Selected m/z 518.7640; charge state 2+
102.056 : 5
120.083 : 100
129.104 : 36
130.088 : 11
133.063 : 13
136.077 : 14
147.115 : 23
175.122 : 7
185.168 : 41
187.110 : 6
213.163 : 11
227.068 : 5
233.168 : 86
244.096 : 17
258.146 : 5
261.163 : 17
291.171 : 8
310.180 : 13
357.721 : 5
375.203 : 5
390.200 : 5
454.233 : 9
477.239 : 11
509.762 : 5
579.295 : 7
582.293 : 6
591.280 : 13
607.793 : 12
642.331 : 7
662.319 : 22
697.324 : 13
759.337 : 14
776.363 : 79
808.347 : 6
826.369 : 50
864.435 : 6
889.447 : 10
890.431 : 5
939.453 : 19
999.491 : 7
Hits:
1. FLNANSNEK, 99%
Modifications: none
Monoisotopic mass: 1035.4985 Da
Explained intensity: 63%
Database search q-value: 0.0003
Measured neutral mass: 1035.513 Da
Fragment annotation: 147.12 is y(1), 390.20 is y(3), 477.24 is y(4), 591.28 is y(5), 662.32 is y(6), 776.36 is y(7), 889.45 is y(8), 261.16 is b(2), 375.20 is b(3), 129.10 is y(1)-18, 130.09 is y(1)-17, 258.15 is y(2)-18, 759.34 is y(7)-17, 233.17 is a(2), 509.76 is precursor-18^2, 244.10 is int(NE), 102.06 is imm. E, 120.08 is imm. F

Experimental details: Sample details: material: bacterial cells; medium: meat simulation medium; time: exponential growth phase. Digestion enzyme: trypsin. Fragmentation by HCD; spectra measured on Q Exactive HF-X.